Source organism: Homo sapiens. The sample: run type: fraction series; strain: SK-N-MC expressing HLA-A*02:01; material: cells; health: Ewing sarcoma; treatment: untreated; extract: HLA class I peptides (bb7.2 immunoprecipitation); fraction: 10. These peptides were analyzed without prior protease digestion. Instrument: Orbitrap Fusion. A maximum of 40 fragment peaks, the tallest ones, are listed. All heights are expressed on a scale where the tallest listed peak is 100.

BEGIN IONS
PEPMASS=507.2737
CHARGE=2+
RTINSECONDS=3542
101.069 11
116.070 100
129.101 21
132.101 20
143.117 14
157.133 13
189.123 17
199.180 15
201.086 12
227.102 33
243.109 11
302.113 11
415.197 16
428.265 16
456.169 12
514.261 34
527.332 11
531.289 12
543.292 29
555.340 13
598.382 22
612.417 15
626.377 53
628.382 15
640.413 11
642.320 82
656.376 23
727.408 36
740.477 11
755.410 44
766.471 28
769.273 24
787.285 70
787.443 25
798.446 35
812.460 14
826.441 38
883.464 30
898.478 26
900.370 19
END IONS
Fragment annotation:
  116.070 y1
  227.102 y2-NH3
  543.292 b4
  898.478 b8
  656.376 b5
  428.265 b3
  415.197 LWD internal
  628.382 a5
  243.109 GGQ internal
  101.069 imm. Q
Proposed sequence: KLWDIGGQP
Conf.: 50%
Alternative assignments: KIWDIGGQP (confidence 50%)
Neutral mass: 1012.533 Da